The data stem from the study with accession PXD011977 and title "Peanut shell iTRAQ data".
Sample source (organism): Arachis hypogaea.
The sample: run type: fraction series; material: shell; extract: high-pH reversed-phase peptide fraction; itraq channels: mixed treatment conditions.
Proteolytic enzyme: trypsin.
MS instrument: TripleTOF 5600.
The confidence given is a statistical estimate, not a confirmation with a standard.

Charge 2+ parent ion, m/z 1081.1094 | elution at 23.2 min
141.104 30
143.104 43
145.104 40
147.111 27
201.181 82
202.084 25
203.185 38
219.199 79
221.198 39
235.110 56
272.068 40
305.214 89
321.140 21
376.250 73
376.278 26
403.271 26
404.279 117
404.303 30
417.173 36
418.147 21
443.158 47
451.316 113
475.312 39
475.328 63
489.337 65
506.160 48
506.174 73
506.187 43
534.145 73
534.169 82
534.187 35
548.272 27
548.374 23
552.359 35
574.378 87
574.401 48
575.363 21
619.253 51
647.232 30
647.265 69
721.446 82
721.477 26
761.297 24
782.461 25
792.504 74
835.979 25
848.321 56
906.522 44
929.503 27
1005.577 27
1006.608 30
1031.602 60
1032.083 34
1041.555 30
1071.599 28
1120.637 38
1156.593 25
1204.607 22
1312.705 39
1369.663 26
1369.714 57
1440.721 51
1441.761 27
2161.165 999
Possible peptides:
  [+304.2054]-VAVFAGGVDTSATETK[+304.2054] (99%)
Modifications: an iTRAQ 8-plex tag on the N-terminus and an iTRAQ 8-plex tag on K16
Theoretical neutral mass: 2160.1888 Da
Precursor error: +7.2 ppm
From protein: CCT-theta (Ahy_A10g046958, A0A445B155)
Residues whose order the peaks leave open: T10-A12, T13-E14
What each peak is: b1 at 404.279; y1 at 451.316; b3 at 574.378; b4 at 721.446; b5 at 792.504; y11 at 1369.714; y12 at 1440.721; b7 at 906.522; y10 at 1312.705; b2 at 475.312; b9 at 1120.637; y2 at 552.359; y7 at 1041.555; a1 at 376.278; y4 at 782.461; y8 at 1156.593